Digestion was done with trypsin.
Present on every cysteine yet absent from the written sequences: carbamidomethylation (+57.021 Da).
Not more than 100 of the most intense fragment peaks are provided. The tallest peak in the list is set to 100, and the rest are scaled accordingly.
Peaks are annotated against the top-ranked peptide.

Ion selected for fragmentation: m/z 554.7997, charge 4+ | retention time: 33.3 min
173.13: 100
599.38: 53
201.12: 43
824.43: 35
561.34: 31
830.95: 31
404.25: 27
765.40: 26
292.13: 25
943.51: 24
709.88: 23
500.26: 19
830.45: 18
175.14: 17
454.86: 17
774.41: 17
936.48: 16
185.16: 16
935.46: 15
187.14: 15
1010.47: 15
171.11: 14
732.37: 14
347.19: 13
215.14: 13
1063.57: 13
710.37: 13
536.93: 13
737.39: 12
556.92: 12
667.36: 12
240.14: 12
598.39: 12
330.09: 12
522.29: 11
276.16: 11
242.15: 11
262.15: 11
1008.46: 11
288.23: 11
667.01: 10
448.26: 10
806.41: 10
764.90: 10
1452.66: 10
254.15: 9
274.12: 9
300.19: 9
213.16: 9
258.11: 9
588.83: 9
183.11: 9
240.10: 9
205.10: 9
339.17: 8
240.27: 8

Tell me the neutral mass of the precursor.
2215.170 Da, found by subtracting 1.00728 from the m/z and multiplying the difference by 4.

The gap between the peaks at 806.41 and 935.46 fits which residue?
Peak-to-peak difference 129.05; matches glutamate (E), residue mass 129.04.

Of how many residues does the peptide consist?
A total of 19 residues.

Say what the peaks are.
276.16: y2, 347.19: y3, 806.41: y7, 935.46: y8, 1063.57: y9, 588.83: y10++, 709.88: y12++, 830.45: y14++, 201.12: b2, 764.90: y13-H2O++, 765.40: y13-NH3++, 183.11: b2-H2O, 173.13: a2, 830.95: y14++ 13C

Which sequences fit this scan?
SLQEVLQNQLKETTEKAEK
Estimated confidence: firm
Not ruled out: -

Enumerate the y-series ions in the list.
y2, y3, y7, y8, y9, y10, y12 and y14.

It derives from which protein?
Leucine zipper protein 2 (LUZP2, A0A8U0RDN4, Mustela putorius), residues 3 to 21 (other genes whose proteins hold it: 1).